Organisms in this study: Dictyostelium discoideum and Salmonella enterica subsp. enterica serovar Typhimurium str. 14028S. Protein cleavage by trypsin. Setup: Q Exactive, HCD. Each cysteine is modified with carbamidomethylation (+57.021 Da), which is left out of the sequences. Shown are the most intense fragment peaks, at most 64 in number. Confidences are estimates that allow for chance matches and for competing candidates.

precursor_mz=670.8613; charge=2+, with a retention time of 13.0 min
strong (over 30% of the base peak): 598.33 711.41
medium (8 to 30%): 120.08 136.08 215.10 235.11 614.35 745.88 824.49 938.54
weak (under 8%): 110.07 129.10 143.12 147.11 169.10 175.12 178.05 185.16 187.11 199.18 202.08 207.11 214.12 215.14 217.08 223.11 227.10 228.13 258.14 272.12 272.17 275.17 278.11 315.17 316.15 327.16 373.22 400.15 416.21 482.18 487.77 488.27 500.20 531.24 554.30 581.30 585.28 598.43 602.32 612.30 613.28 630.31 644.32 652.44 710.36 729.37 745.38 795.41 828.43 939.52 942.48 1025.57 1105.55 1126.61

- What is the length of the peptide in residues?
  Peptide length = 12 residues.

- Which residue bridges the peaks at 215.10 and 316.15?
  Observed difference: 101.05. Matching residue: threonine (T). Residue mass: 101.05.

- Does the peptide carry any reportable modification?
  Nope.

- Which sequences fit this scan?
  VDTSNLLPQTPR
Confidence in the match: very high, 99%

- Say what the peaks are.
  175.12  y1
187.11  a2
202.08  internal SN
215.10  b2
217.08  internal DT
228.13  internal NL
272.17  y2
315.17  internal SNL
316.15  b3
327.16  internal PQT
373.22  y3
416.21  internal TSNL
500.20  b5-NH3
581.30  y5-NH3
598.33  y5
612.30  b6-H2O
613.28  b6-NH3
630.31  b6
711.41  y6
824.49  y7
938.54  y8
1025.57  y9
1126.61  y10